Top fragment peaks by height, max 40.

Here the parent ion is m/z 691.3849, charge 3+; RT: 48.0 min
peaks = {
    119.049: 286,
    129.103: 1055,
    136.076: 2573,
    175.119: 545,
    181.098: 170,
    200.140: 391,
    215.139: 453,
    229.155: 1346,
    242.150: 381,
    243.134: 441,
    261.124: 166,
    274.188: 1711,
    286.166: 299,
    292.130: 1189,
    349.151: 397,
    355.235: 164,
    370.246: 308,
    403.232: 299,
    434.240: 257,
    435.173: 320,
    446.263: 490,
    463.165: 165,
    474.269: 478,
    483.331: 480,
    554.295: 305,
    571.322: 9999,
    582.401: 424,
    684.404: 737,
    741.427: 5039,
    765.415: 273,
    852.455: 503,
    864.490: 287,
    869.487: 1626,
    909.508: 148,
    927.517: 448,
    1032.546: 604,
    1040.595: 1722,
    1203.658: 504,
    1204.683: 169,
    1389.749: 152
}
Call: KAGLLVEDTLYQGLPAEVR [very strong]
Formula: C93H154N24O29 | Precursor mass error: +0.7 ppm | Intensity explained: 85% | Bonds covered: 14 of 18
Fragment matches: 571.322 (y5) | 741.427 (y7) | 136.076 (Y immonium) | 1040.595 (b10) | 274.188 (y2) | 869.487 (y8) | 292.130 (int YQ) | 684.404 (y6) | 1032.546 (y9) | 175.119 (y1) | 1203.658 (b11) | 852.455 (y8-NH3) | 483.331 (b5) | 474.269 (y4) | 215.139 (int TL) | 927.517 (b9) | 582.401 (b6) | 349.151 (int YQG) | 200.140 (b2) | 242.150 (int AGL) | 370.246 (b4) | 554.295 (y5-NH3) | 403.232 (y3) | 286.166 (y5++) | 355.235 (int AGLL) | 909.508 (b9-H2O)

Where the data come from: The sample was obtained from Homo sapiens. Digest: trypsin. Frag. method: HCD.